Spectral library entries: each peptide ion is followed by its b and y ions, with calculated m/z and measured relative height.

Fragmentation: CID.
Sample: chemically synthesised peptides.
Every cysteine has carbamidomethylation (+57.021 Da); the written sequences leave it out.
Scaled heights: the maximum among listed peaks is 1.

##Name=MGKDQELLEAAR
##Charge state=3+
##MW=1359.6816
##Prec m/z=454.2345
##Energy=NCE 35
peak	Ion m/z	Abund	annotation
1	159.09	0.02	b3²⁺
2	159.10	0.02	y3²⁺
3	175.12	0.06	y1
4	189.07	0.02	b2
5	216.60	0.02	b4²⁺
6	223.62	0.02	y4²⁺
7	246.16	0.09	y2
8	280.16	0.21	y5²⁺
9	317.16	0.40	b3
10	317.19	0.40	y3
11	336.71	0.14	y6²⁺
12	345.15	0.11	b6²⁺
13	401.69	0.68	b7²⁺
14	432.19	0.21	b4
15	446.24	1.00	y4
16	522.76	0.19	b9²⁺
17	522.77	0.19	y9²⁺
18	558.27	0.12	b10²⁺
19	559.32	0.77	y5
20	560.25	0.17	b5
21	586.82	0.12	y10²⁺
22	593.79	0.96	b11²⁺
23	615.33	0.79	y11²⁺
24	672.40	0.12	y6
25	689.29	0.20	b6
26	801.45	0.01	y7
27	802.38	0.18	b7
28	915.46	0.03	b8
29	929.51	0.01	y8
30	1044.50	0.01	b9
31	1044.53	0.01	y9

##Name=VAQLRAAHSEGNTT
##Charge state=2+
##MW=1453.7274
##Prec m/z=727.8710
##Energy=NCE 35
peak	Ion m/z	Abund	annotation
1	221.11	0.01	y2
2	299.17	0.03	b3
3	335.16	0.01	y3
4	392.18	0.01	y4
5	412.26	0.01	b4
6	424.25	0.05	b8²⁺
7	444.20	0.01	y9²⁺
8	467.76	0.07	b9²⁺
9	521.22	0.05	y5
10	522.25	0.01	y10²⁺
11	532.29	0.34	b10²⁺
12	560.80	0.09	b11²⁺
13	568.36	0.15	b5
14	578.79	0.01	y11²⁺
15	608.25	0.34	y6
16	617.82	0.95	b12²⁺
17	639.39	0.12	b6
18	642.82	0.14	y12²⁺
19	668.34	0.84	b13²⁺
20	678.34	0.13	y13²⁺
21	710.43	1.00	b7
22	745.31	0.33	y7
23	816.35	0.08	y8
24	847.49	0.97	b8
25	887.39	0.08	y9
26	934.52	0.24	b9
27	1043.49	0.09	y10
28	1063.56	0.24	b10
29	1120.59	0.06	b11
30	1156.57	0.07	y11
31	1234.63	0.01	b12
32	1284.63	0.01	y12
33	1355.67	0.01	y13

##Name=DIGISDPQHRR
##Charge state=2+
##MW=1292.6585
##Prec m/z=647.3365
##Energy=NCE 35
peak	Ion m/z	Abund	annotation
1	229.12	0.01	b2
2	286.14	0.04	b3
3	331.22	0.01	y2
4	347.20	1.00	y5²⁺
5	399.22	0.04	b4
6	404.71	0.01	y6²⁺
7	448.23	0.01	y7²⁺
8	468.28	0.02	y3
9	482.23	0.01	b9²⁺
10	486.26	0.02	b5
11	533.28	0.04	y9²⁺
12	560.28	0.02	b10²⁺
13	589.82	0.79	y10²⁺
14	596.34	0.02	y4
15	601.28	0.07	b6
16	693.39	0.30	y5
17	698.34	0.01	b7
18	808.42	0.01	y6
19	826.39	0.01	b8
20	895.45	0.01	y7
21	963.45	0.01	b9
22	1008.53	0.01	y8
23	1065.55	0.01	y9
24	1119.55	0.04	b10

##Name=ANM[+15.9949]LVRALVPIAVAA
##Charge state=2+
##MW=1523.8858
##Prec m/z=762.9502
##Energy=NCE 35
peak	Ion m/z	Abund	annotation
1	260.16	0.01	y3
2	331.20	0.01	y4
3	333.12	0.01	b3
4	443.25	0.01	b8²⁺
5	444.28	0.01	y5
6	446.21	0.01	b4
7	490.82	0.01	y10²⁺
8	492.79	0.01	b9²⁺
9	540.35	0.01	y11²⁺
10	541.31	0.63	b10²⁺
11	541.33	0.63	y6
12	545.28	0.01	b5
13	597.85	0.01	b11²⁺
14	633.37	0.29	b12²⁺
15	640.40	0.10	y7
16	670.41	0.01	y13²⁺
17	682.91	0.28	b13²⁺
18	701.38	0.01	b6
19	718.43	0.21	b14²⁺
20	727.43	0.01	y14²⁺
21	753.49	0.01	y8
22	772.41	0.01	b7
23	824.52	0.01	y9
24	885.50	0.12	b8
25	980.63	0.01	y10
26	984.57	1.00	b9
27	1079.69	0.01	y11
28	1081.62	0.01	b10
29	1192.78	0.01	y12
30	1194.70	0.04	b11
31	1265.74	0.02	b12
32	1339.81	0.01	y13
33	1364.81	0.01	b13

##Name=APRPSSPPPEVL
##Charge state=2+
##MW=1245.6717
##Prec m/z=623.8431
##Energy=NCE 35
peak	Ion m/z	Abund	annotation
1	231.17	0.02	y2
2	298.66	0.01	b6²⁺
3	325.20	0.04	b3
4	347.19	0.01	b7²⁺
5	395.71	0.02	b8²⁺
6	422.25	0.01	b4
7	444.24	0.01	b9²⁺
8	457.27	0.04	y4
9	508.76	0.11	b10²⁺
10	509.28	0.06	b5
11	554.32	0.04	y5
12	558.30	1.00	b11²⁺
13	596.32	0.24	b6
14	651.37	0.22	y6
15	693.37	0.01	b7
16	738.40	0.01	y7
17	790.42	0.02	b8
18	825.44	0.01	y8
19	887.47	0.01	b9
20	922.49	0.03	y9
21	1016.52	0.06	b10
22	1078.59	0.01	y10
23	1115.58	0.01	b11
24	1175.64	0.01	y11

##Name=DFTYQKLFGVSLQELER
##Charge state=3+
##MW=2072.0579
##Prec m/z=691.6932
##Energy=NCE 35
peak	Ion m/z	Abund	annotation
1	209.13	0.01	y3²⁺
2	263.10	0.06	b2
3	304.16	0.34	y2
4	337.68	0.06	y5²⁺
5	364.15	0.07	b3
6	392.19	0.01	b6²⁺
7	394.22	0.27	y6²⁺
8	417.25	0.20	y3
9	437.74	0.15	y7²⁺
10	448.73	0.02	b7²⁺
11	487.27	0.07	y8²⁺
12	515.78	0.11	y9²⁺
13	522.26	0.13	b8²⁺
14	527.21	0.07	b4
15	546.29	0.44	y4
16	550.77	0.07	b9²⁺
17	589.31	0.11	y10²⁺
18	600.31	0.32	b10²⁺
19	643.82	0.23	b11²⁺
20	645.86	0.03	y11²⁺
21	655.27	0.09	b5
22	674.35	1.00	y5
23	700.37	0.04	b12²⁺
24	709.90	0.07	y12²⁺
25	773.93	0.15	y13²⁺
26	783.37	0.03	b6
27	787.43	0.32	y6
28	828.92	0.15	b14²⁺
29	855.46	0.24	y14²⁺
30	874.46	0.74	y7
31	896.45	0.21	b7
32	905.99	0.57	y15²⁺
33	973.53	0.03	y8
34	1030.55	0.14	y9
35	1043.52	0.21	b8
36	1100.54	0.13	b9
37	1177.62	0.03	y10
38	1199.61	0.28	b10
39	1286.64	0.04	b11
40	1290.71	0.01	y11
41	1399.73	0.02	b12

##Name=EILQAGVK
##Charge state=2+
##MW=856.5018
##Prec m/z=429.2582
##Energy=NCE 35
peak	Ion m/z	Abund	annotation
1	147.11	0.16	y1
2	243.13	0.10	b2
3	246.18	0.06	y2
4	251.65	0.01	y5²⁺
5	303.20	0.39	y3
6	308.19	0.51	y6²⁺
7	356.22	0.03	b3
8	364.74	0.01	y7²⁺
9	374.24	1.00	y4
10	484.28	0.01	b4
11	502.30	0.53	y5
12	555.31	0.01	b5
13	612.34	0.01	b6
14	615.38	0.32	y6
15	711.40	0.03	b7
16	728.47	0.01	y7

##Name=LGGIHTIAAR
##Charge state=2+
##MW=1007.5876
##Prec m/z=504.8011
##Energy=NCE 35
peak	Ion m/z	Abund	annotation
1	171.11	0.04	b2
2	175.12	0.09	y1
3	228.13	0.16	b3
4	246.16	0.07	y2
5	266.17	0.01	y5²⁺
6	290.17	0.02	b6²⁺
7	317.19	0.17	y3
8	334.70	0.50	y6²⁺
9	341.22	0.07	b4
10	382.23	0.06	b8²⁺
11	391.24	0.11	y7²⁺
12	419.75	0.37	y8²⁺
13	430.28	0.26	y4
14	448.26	0.57	y9²⁺
15	478.28	0.38	b5
16	531.32	0.70	y5
17	579.32	0.11	b6
18	668.38	1.00	y6
19	692.41	0.08	b7
20	763.45	0.06	b8
21	781.47	0.03	y7
22	834.48	0.11	b9
23	838.49	0.04	y8
24	895.51	0.04	y9

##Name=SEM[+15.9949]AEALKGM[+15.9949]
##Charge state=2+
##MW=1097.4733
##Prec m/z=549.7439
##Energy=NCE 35
peak	Ion m/z	Abund	annotation
1	166.05	0.27	y1
2	217.08	0.03	b2
3	223.07	0.10	y2
4	268.15	0.01	y5²⁺
5	351.17	0.31	y3
6	364.12	0.07	b3
7	435.15	0.08	b4
8	441.71	0.36	y8²⁺
9	464.25	0.26	y4
10	467.22	0.32	b9²⁺
11	506.23	0.02	y9²⁺
12	535.29	0.30	y5
13	564.20	0.08	b5
14	635.23	0.11	b6
15	664.33	0.16	y6
16	735.37	0.20	y7
17	748.32	0.22	b7
18	876.41	0.06	b8
19	882.41	0.09	y8
20	933.43	1.00	b9

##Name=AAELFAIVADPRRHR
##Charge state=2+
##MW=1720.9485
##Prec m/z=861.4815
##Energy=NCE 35
peak	Ion m/z	Abund	annotation
1	272.12	0.01	b3
2	312.18	0.03	y2
3	385.21	0.02	b4
4	454.25	0.01	y7²⁺
5	468.28	0.02	y3
6	532.28	0.04	b5
7	560.33	0.01	y9²⁺
8	595.85	0.01	y10²⁺
9	603.31	0.16	b6
10	624.38	0.01	y4
11	669.38	0.02	y11²⁺
12	716.40	0.22	b7
13	721.43	1.00	y5
14	725.92	0.07	y12²⁺
15	774.43	0.06	b14²⁺
16	790.44	0.01	y13²⁺
17	815.47	0.17	b8
18	825.96	0.01	y14²⁺
19	836.46	0.02	y6
20	886.50	0.07	b9
21	907.50	0.01	y7
22	1001.53	0.10	b10
23	1006.57	0.01	y8
24	1098.58	0.01	b11
25	1119.65	0.01	y9
26	1190.69	0.01	y10
27	1254.68	0.03	b12
28	1337.75	0.01	y11
29	1410.79	0.02	b13
30	1547.84	0.05	b14

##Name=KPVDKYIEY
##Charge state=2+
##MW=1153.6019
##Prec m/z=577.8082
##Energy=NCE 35
peak	Ion m/z	Abund	annotation
1	182.08	0.11	y1
2	226.15	0.10	b2
3	284.68	0.01	b5²⁺
4	311.12	0.10	y2
5	325.22	0.10	b3
6	358.19	0.01	y5²⁺
7	366.21	0.01	b6²⁺
8	422.75	0.10	b7²⁺
9	424.21	0.05	y3
10	440.25	0.23	b4
11	465.23	0.23	y7²⁺
12	487.27	0.62	b8²⁺
13	513.76	0.76	y8²⁺
14	587.27	0.03	y4
15	715.37	0.19	y5
16	731.41	0.15	b6
17	830.39	0.32	y6
18	844.49	0.79	b7
19	929.46	0.26	y7
20	973.54	0.16	b8
21	1026.51	1.00	y8

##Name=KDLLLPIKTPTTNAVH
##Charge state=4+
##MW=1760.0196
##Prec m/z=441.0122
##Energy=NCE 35
peak	Ion m/z	Abund	annotation
1	128.08	0.01	y2²⁺
2	156.08	0.02	y1
3	163.59	0.01	y3²⁺
4	179.11	0.01	b3²⁺
5	220.62	0.01	y4²⁺
6	235.65	0.01	b4²⁺
7	244.13	0.01	b2
8	255.15	0.01	y2
9	271.14	0.02	y5²⁺
10	292.19	0.08	b5²⁺
11	326.18	0.02	y3
12	340.72	0.01	b6²⁺
13	341.56	0.01	b9³⁺
14	357.21	0.01	b3
15	361.20	0.03	y10³⁺
16	370.19	0.01	y7²⁺
17	373.91	0.01	b10³⁺
18	393.56	1.00	y11³⁺
19	397.26	0.01	b7²⁺
20	407.59	0.03	b11³⁺
21	431.25	0.02	y12³⁺
22	441.27	0.01	b12³⁺
23	461.31	0.01	b8²⁺
24	468.95	0.01	y13³⁺
25	470.30	0.34	b4
26	479.29	0.01	b13³⁺
27	484.76	0.01	y9²⁺
28	502.97	0.01	b14³⁺
29	506.64	0.01	y14³⁺
30	511.83	0.01	b9²⁺
31	535.99	0.01	b15³⁺
32	541.27	0.04	y5
33	541.30	0.04	y10²⁺
34	544.98	0.01	y15³⁺
35	560.36	0.01	b10²⁺
36	583.38	0.31	b5
37	589.83	0.59	y11²⁺
38	610.88	0.04	b11²⁺
39	646.37	0.01	y12²⁺
40	661.41	0.02	b12²⁺
41	680.43	0.01	b6
42	702.91	0.01	y13²⁺
43	718.43	0.01	b13²⁺
44	739.37	0.01	y7
45	793.52	0.01	b7
46	840.42	0.01	y8
47	968.52	0.01	y9

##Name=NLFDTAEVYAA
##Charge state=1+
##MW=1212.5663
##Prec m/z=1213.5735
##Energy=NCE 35
peak	Ion m/z	Abund	annotation
1	375.20	0.01	b3
2	490.23	0.01	b4
3	591.28	0.04	b5
4	623.30	0.01	y6
5	662.31	0.08	b6
6	724.35	0.02	y7
7	791.36	0.24	b7
8	890.43	0.85	b8
9	986.45	0.01	y9
10	1053.49	0.93	b9
11	1099.53	0.01	y10
12	1124.53	1.00	b10

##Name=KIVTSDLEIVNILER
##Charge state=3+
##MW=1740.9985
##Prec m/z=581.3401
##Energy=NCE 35
peak	Ion m/z	Abund	annotation
1	171.13	0.01	b3²⁺
2	175.12	0.04	y1
3	209.13	0.01	y3²⁺
4	221.65	0.01	b4²⁺
5	242.19	0.01	b2
6	265.17	0.01	b5²⁺
7	265.67	0.01	y4²⁺
8	304.16	0.55	y2
9	322.68	0.06	b6²⁺
10	322.69	0.06	y5²⁺
11	341.25	0.06	b3
12	372.22	0.11	y6²⁺
13	379.23	0.02	b7²⁺
14	417.25	0.73	y3
15	428.77	0.11	y7²⁺
16	442.30	0.02	b4
17	443.75	0.13	b8²⁺
18	493.29	0.04	y8²⁺
19	500.29	0.35	b9²⁺
20	529.33	0.02	b5
21	530.33	0.21	y4
22	549.82	0.89	b10²⁺
23	549.83	0.89	y9²⁺
24	606.85	0.34	b11²⁺
25	607.34	0.34	y10²⁺
26	644.36	1.00	b6
27	644.37	1.00	y5
28	650.86	0.02	y11²⁺
29	663.39	0.96	b12²⁺
30	719.93	0.74	b13²⁺
31	743.44	0.42	y6
32	750.92	0.01	y13²⁺
33	757.45	0.08	b7
34	784.45	0.16	b14²⁺
35	807.46	0.02	y14²⁺
36	856.53	0.10	y7
37	886.49	0.41	b8
38	985.57	0.03	y8
39	999.57	0.32	b9
40	1098.64	0.07	b10
41	1098.65	0.07	y9
42	1212.68	0.03	b11
43	1213.68	0.02	y10
44	1325.77	0.01	b12